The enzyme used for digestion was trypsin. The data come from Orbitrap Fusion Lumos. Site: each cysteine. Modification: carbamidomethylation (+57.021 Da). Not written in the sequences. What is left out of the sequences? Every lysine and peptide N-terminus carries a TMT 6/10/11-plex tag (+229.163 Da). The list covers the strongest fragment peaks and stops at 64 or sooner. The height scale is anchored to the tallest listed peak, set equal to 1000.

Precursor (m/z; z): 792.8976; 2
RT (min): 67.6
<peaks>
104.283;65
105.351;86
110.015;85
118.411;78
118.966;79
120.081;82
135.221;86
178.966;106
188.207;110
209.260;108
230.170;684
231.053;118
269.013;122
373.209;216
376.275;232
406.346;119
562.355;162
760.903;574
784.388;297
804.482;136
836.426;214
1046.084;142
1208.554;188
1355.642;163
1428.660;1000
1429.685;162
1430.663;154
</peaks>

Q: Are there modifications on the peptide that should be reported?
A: Nope.

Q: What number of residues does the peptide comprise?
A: Number of residues: 8.

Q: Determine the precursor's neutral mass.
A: The calculation (m/z − 1.00728) × 2 returns 1583.781 Da.

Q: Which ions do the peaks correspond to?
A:
- immonium F, 120.081
- cleaved tag, 230.170
- y1, 376.275
- y2, 562.355
- p-NH3 2+, 784.388
- y4, 836.426
- y7, 1208.554

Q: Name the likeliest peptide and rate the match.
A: FNEENCWK
Match probability: 0.98
Other candidates: nothing close

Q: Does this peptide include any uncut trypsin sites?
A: Zero missed sites.

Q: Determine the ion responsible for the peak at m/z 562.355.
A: m/z 562.355 corresponds to y2, i.e. the last 2 residues (WK), charge 1+.

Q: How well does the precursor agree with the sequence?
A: m/z calculated: 792.8977. Resulting error: -0.1 ppm.

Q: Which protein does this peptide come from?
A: Xanthine dehydrogenase/oxidase (XDH, Q9MYW6), residues 986 to 993.